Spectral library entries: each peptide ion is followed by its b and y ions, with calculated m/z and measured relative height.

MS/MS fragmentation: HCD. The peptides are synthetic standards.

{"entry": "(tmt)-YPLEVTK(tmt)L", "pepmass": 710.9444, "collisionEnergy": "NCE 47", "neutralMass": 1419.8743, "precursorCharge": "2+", "msms": [[393.234, 100, "b(1)+"], [489.360, 29, "y(2)+"], [490.286, 15, "b(2)+"], [590.407, 36, "y(3)+"], [603.370, 16, "b(3)+"], [689.476, 15, "y(4)+"], [732.413, 30, "b(4)+"], [818.518, 13, "y(5)+"], [831.481, 4, "b(5)+"], [931.603, 5, "y(6)+"], [1028.655, 12, "y(7)+"]]}

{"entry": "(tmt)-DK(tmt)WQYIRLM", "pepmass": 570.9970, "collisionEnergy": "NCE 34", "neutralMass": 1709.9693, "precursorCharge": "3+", "msms": [[150.058, 19, "y(1)+"], [263.142, 13, "y(2)+"], [345.197, 50, "b(1)+"], [351.731, 35, "b(2)++"], [419.243, 8, "y(3)+"], [444.771, 21, "b(3)++"], [508.800, 100, "b(4)++"], [532.328, 10, "y(4)+"], [590.332, 94, "b(5)++"], [646.874, 44, "b(6)++"], [683.897, 69, "y(8)++"], [695.391, 29, "y(5)+"], [823.449, 17, "y(6)+"], [1009.529, 13, "y(7)+"]]}

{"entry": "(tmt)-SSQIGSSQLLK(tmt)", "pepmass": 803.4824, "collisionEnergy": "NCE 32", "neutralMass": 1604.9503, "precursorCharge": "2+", "msms": [[317.202, 32, "b(1)+"], [376.276, 100, "y(1)+"], [404.234, 21, "b(2)+"], [489.360, 45, "y(2)+"], [532.293, 73, "b(3)+"], [602.444, 25, "y(3)+"], [645.377, 70, "b(4)+"], [702.398, 21, "b(5)+"], [730.502, 14, "y(4)+"], [789.430, 21, "b(6)+"], [817.534, 23, "y(5)+"], [876.462, 14, "b(7)+"], [904.567, 18, "y(6)+"], [961.588, 89, "y(7)+"], [1004.521, 30, "b(8)+"], [1074.672, 30, "y(8)+"], [1117.605, 39, "b(9)+"], [1202.731, 12, "y(9)+"], [1230.689, 43, "b(10)+"], [1289.763, 19, "y(10)+"]]}

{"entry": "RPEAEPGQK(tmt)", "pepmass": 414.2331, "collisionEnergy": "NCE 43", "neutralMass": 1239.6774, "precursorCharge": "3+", "msms": [[254.161, 32, "b(2)+"], [376.276, 100, "y(1)+"], [383.204, 53, "b(3)+"], [454.241, 43, "b(4)+"], [504.334, 24, "y(2)+"], [561.356, 64, "y(3)+"], [583.283, 63, "b(5)+"], [658.409, 5, "y(4)+"], [737.358, 4, "b(7)+"]]}

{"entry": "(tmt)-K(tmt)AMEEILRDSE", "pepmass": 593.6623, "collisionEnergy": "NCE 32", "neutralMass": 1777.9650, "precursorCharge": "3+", "msms": [[148.060, 15, "y(1)+"], [235.092, 13, "y(2)+"], [294.218, 29, "b(1)++"], [329.736, 29, "b(2)++"], [350.119, 3, "y(3)+"], [395.257, 35, "b(3)++"], [459.778, 44, "b(4)++"], [506.221, 5, "y(4)+"], [524.299, 93, "b(5)++"], [580.841, 100, "b(6)++"], [587.428, 6, "b(1)+"], [619.305, 13, "y(5)+"], [637.383, 36, "b(7)++"], [732.389, 18, "y(6)+"], [861.431, 17, "y(7)+"], [918.548, 2, "b(4)+"], [990.474, 12, "y(8)+"], [1121.514, 7, "y(9)+"], [1192.551, 10, "y(10)+"]]}

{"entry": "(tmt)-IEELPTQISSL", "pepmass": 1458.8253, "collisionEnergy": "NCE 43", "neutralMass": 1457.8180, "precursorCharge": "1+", "msms": [[219.134, 1, "y(2)+"], [343.254, 43, "b(1)+"], [472.297, 100, "b(2)+"], [601.339, 100, "b(3)+"], [714.424, 18, "b(4)+"], [811.476, 3, "b(5)+"], [912.524, 1, "b(6)+"]]}

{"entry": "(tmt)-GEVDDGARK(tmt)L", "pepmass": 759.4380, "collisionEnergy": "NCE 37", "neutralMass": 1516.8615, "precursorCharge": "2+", "msms": [[287.192, 8, "b(1)+"], [387.263, 45, "y(5)++"], [416.234, 26, "b(2)+"], [444.777, 28, "y(6)++"], [489.360, 14, "y(2)+"], [502.290, 4, "y(7)++"], [515.262, 4, "b(8)++"], [515.303, 5, "b(3)+"], [551.825, 10, "y(8)++"], [630.330, 55, "b(4)+"], [645.461, 2, "y(3)+"], [693.891, 17, "b(9)++"], [716.498, 2, "y(4)+"], [745.357, 90, "b(5)+"], [773.519, 100, "y(5)+"], [802.378, 3, "b(6)+"], [873.415, 4, "b(7)+"], [888.546, 39, "y(6)+"], [1003.573, 7, "y(7)+"], [1029.516, 5, "b(8)+"], [1102.642, 8, "y(8)+"], [1231.684, 3, "y(9)+"]]}